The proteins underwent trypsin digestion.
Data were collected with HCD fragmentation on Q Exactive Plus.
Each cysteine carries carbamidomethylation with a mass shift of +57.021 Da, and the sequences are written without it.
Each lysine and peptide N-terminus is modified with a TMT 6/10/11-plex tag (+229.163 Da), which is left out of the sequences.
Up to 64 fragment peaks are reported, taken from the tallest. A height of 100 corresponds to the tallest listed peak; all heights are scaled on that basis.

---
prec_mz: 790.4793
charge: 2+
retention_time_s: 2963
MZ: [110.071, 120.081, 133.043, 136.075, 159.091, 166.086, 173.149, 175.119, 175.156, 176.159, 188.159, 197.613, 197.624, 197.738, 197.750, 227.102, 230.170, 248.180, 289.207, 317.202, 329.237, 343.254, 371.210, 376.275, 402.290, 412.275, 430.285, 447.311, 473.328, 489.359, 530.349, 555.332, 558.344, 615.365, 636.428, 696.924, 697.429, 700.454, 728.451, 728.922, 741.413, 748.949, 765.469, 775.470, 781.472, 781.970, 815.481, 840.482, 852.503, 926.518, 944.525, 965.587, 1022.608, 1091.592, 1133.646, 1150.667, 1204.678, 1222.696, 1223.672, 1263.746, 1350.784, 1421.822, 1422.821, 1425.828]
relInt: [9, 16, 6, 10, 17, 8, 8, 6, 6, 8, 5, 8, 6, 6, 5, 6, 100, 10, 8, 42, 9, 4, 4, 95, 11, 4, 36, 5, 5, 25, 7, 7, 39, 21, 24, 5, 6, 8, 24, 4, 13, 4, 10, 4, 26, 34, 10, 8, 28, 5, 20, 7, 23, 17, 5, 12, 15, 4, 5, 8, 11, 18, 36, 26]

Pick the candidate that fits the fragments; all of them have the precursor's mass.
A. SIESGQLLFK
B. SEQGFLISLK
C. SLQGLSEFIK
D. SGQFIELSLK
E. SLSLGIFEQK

C (SLQGLSEFIK). How many b and y ions does each candidate match? 8 for A, 6 for B, 18 for C, 6 for D and 6 for E.

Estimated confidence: 0.99
Peaks accounted for: 376.275 [y1], 489.359 [y2], 636.428 [y3], 765.469 [y4], 852.503 [y5], 965.587 [y6], 1022.608 [y7], 1150.667 [y8], 1263.746 [y9], 317.202 [b1], 430.285 [b2], 558.344 [b3], 615.365 [b4], 728.451 [b5], 815.481 [b6], 944.525 [b7], 1091.592 [b8], 1204.678 [b9], 1133.646 [y8-NH3], 412.275 [b2-H2O], 926.518 [b7-H2O], 289.207 [a1], 402.290 [a2], 530.349 [a3], 700.454 [a5], 781.472 [p-H2O(2+)], 120.081 [imm(F)], 230.170 [intact tag], 781.970 [p-H2O(2+) M+1]